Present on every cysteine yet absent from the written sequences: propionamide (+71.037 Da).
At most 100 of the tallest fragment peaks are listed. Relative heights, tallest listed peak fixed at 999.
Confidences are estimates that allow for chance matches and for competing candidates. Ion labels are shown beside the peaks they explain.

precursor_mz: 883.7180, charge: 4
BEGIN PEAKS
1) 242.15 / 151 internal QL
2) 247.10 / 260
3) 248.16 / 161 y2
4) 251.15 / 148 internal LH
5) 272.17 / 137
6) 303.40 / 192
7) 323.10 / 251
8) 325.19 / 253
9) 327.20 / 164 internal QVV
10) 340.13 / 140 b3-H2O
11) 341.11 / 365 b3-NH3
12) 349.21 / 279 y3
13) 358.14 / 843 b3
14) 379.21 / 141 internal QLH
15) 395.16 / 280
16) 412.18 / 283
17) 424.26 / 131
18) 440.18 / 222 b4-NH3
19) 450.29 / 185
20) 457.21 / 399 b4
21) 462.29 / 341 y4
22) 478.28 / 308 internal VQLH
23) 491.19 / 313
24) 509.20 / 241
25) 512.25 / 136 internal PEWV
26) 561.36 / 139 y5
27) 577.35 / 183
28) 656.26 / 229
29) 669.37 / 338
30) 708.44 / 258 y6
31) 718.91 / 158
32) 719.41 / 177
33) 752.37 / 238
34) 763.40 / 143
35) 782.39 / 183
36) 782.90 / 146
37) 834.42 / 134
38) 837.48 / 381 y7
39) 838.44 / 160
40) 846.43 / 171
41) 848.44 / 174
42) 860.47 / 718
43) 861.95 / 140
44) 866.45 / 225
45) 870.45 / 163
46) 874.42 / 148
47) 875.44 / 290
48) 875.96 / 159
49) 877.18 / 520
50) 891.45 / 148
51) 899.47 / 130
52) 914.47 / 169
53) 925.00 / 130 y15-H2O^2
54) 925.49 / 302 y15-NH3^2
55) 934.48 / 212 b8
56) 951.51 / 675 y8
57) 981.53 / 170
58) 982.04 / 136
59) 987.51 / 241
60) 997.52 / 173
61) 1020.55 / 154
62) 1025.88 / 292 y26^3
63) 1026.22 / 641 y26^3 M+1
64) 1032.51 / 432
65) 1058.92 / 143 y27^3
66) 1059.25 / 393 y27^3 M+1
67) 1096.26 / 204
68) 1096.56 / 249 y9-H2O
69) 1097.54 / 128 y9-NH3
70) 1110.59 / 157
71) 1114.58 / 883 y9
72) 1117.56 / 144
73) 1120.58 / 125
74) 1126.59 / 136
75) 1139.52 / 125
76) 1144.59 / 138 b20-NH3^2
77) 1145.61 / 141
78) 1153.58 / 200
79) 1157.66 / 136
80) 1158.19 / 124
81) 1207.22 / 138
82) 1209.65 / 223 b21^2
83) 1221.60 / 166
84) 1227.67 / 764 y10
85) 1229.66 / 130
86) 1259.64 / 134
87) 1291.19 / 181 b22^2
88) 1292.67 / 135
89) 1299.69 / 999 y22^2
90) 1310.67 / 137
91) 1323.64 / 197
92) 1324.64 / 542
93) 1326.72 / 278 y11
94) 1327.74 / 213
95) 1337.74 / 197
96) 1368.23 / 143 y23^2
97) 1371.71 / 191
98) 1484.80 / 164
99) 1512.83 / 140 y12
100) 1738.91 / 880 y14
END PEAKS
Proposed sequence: DNQVVQLHPSTVLD(-h2o)HKPEWVLYNEFVLTTK (40%); or DNQVVQLHPST(-h2o)VLDHKPEWVLYNEFVLTTK (25%); or DNQVVQLHPS(-h2o)TVLDHKPEWVLYNEFVLTTK (15%)
These differ only in where the modification sits.
Species: Homo sapiens

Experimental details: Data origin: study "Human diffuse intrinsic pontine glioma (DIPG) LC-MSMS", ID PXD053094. Biological source: Homo sapiens. Sample conditions: material: anti-Flag immunoprecipitate from whole-cell lysate; extract: Flag affinity pull-down, SDS-PAGE gel bands. The sample was digested using trypsin. Tandem mass spectra were obtained on Q Exactive HF by means of HCD fragmentation.